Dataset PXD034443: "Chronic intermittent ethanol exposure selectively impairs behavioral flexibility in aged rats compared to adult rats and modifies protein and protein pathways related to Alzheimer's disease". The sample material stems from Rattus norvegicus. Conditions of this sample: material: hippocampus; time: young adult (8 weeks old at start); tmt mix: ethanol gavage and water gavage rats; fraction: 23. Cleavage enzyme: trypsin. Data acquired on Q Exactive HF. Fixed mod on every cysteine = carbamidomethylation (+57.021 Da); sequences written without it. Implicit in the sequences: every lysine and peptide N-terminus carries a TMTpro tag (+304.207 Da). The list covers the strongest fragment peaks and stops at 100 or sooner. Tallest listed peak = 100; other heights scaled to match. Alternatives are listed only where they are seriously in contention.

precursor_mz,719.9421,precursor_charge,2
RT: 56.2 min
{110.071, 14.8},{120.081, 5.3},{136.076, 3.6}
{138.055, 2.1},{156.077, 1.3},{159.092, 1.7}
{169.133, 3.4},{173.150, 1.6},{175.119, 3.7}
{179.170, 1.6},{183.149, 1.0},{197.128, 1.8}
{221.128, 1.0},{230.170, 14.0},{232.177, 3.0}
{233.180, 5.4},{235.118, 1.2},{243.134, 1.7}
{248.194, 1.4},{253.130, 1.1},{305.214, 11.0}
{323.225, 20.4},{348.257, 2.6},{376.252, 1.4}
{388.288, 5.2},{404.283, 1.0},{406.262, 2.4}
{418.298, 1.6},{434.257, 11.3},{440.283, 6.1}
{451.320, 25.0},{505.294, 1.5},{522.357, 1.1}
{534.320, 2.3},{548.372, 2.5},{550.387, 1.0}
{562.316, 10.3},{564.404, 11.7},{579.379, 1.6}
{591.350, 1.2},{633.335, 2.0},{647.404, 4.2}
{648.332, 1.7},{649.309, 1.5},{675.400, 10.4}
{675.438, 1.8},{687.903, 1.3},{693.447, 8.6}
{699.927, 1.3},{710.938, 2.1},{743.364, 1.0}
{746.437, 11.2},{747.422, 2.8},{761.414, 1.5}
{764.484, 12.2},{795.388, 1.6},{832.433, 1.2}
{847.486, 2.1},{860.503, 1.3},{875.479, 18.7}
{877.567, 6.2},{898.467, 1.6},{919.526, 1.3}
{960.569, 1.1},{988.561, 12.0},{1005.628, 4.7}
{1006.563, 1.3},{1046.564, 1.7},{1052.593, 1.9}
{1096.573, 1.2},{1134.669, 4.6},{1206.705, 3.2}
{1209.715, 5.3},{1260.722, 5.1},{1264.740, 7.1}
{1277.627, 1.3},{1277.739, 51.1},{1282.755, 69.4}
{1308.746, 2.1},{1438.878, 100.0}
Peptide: EQIAELK
How sure: 80%
Runners-up: EQLAELK (prob. 15%)
Leucine and isoleucine cannot be told apart here.
Neutral mass: 1437.870 Da
Matched peaks for the leading candidate: 305.214 is tag ion; 406.262 is a1; 434.257 is b1; 451.320 is y1; 534.320 is a2; 562.316 is b2; 564.404 is y2; 647.404 is a3; 675.400 is b3; 675.438 is y3-18; 693.447 is y3; 710.938 is precursor-18^2; 746.437 is b4; 764.484 is y4; 847.486 is a5; 875.479 is b5; 877.567 is y5; 960.569 is a6; 988.561 is b6; 1005.628 is y6; 1438.878 is precursor